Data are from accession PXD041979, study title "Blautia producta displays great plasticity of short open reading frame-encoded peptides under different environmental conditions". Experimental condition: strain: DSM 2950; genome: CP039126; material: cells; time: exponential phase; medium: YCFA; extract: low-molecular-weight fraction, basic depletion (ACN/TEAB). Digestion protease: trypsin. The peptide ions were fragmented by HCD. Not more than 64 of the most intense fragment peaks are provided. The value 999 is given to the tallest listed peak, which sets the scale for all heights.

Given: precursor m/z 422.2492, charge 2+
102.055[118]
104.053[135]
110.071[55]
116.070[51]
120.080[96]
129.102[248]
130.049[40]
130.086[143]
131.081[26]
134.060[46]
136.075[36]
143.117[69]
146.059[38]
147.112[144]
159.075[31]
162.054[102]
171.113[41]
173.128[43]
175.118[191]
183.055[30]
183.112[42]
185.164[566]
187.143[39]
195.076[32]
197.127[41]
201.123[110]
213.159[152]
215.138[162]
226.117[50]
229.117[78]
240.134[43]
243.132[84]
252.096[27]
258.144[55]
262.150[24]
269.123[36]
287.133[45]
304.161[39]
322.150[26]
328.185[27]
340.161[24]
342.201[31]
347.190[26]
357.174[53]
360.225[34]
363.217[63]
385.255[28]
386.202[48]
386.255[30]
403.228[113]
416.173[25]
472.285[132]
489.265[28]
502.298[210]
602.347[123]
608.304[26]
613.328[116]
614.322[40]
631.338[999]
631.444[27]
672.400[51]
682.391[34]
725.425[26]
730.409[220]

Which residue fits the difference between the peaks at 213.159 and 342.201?
The peaks are 129.042 apart, matching glutamate (E) with residue mass 129.043.

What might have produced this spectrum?
* LVEVVER, almost certain, 99%

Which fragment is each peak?
102.06 -> imm(E) | 175.12 -> y1 | 185.16 -> a2 | 201.12 -> int VE-CO | 213.16 -> b2 | 229.12 -> int VE | 287.13 -> y2-NH3 | 304.16 -> y2 | 328.19 -> int VEV | 342.20 -> b3 | 386.20 -> y3-NH3 | 403.23 -> y3 | 502.30 -> y4 | 613.33 -> y5-H2O | 631.34 -> y5 | 730.41 -> y6

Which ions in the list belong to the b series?
b2 and b3.